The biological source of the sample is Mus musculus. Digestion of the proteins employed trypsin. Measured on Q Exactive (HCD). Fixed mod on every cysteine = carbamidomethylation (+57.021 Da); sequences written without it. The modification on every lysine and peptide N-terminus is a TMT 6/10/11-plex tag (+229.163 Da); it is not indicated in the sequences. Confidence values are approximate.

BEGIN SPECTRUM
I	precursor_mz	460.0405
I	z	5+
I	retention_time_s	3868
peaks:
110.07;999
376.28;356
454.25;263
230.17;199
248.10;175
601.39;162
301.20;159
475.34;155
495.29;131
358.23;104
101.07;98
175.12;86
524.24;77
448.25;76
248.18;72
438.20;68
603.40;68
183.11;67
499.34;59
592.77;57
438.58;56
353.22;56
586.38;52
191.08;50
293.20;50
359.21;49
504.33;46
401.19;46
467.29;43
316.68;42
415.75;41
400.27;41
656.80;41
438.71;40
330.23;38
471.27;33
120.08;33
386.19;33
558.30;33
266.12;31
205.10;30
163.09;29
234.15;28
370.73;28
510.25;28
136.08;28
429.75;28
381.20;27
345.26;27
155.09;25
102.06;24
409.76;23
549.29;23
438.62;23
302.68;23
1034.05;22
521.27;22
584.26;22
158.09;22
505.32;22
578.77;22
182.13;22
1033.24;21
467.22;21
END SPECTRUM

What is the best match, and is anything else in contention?
1. QHHEDGNHQMLHQVK (0.99)

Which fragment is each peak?
101.07 (imm Q) | 102.06 (imm E) | 110.07 (imm H) | 230.17 (intact tag) | 266.12 (internal HQ) | 316.68 (b3++) | 330.23 (a1) | 358.23 (b1) | 370.73 (y4++) | 376.28 (y1) | 381.20 (b4++) | 438.20 (b9+++) | 438.71 (b5++) | 467.22 (b6++) | 467.29 (a2) | 475.34 (y2) | 495.29 (b2) | 510.25 (internal HQML) | 524.24 (b7++) | 584.26 (b8-NH3++) | 586.38 (y3-NH3) | 592.77 (b8++) | 603.40 (y3) | 656.80 (b9++)

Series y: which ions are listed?
y1, y2, y3 and y4.

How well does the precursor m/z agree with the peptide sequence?
theoretical_mz=460.0412; error=-1.5 ppm.

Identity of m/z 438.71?
mz=438.71; ion=b5++; description=the first 5 residues (QHHED), charge 2+

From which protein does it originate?
Beta-mannosidase (Manba, Q8K2I4), residues 586 to 600.